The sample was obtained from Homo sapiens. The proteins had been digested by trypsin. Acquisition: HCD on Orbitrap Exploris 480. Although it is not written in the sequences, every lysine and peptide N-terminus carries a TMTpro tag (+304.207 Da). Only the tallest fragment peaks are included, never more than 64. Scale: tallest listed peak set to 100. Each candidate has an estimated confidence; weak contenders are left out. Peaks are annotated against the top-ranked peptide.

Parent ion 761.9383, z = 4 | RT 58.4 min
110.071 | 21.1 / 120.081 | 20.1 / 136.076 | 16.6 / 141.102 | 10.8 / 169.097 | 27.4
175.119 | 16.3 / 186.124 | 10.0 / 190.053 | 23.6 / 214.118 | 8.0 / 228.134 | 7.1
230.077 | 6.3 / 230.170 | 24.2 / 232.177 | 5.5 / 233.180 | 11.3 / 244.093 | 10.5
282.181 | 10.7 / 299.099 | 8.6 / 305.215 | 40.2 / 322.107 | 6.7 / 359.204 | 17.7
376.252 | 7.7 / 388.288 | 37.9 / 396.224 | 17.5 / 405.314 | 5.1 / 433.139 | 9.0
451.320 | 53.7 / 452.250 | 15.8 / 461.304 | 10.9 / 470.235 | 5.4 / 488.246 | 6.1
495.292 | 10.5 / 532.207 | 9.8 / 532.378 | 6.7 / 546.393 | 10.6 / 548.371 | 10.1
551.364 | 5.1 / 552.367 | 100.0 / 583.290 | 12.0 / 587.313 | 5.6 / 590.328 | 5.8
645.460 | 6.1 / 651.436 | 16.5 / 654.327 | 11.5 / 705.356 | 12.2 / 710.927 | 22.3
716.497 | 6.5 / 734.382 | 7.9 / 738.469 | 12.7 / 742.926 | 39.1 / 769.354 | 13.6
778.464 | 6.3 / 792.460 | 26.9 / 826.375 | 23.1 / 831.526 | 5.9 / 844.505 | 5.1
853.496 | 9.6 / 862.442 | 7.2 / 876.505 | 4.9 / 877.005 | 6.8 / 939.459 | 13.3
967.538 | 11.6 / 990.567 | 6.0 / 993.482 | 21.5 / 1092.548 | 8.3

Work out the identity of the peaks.
451.32  y1 +K
552.37  y2 +T
651.44  y3 +V
738.47  y4 +S
853.50  y5 +D
967.54  y6 +N
452.25  b1 +M(+15.99)
583.29  b2 +M
654.33  b3 +A
769.35  b4 +N(+0.98)
826.38  b5 +G
939.46  b6 +I
742.93  b8^2 +LK
792.46  b9^2 +V
876.51  b11^2 +PA
590.33  b3-64
705.36  b4-64
244.09  int(AN(+0.98)G)
282.18  int(PAI)
396.22  int(PAIN)
495.29  int(PAINV)
645.46  int(LKV)
716.50  int(GILK)
305.22  intact tag
877.01  b11^2 13C

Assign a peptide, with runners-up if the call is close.
M(+15.99)MAN(+0.98)GILKVPAINVNDSVTK [0.95]

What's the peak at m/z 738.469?
The ion at m/z 738.469 is y4, corresponding to the last 4 residues (SVTK), charge 1+.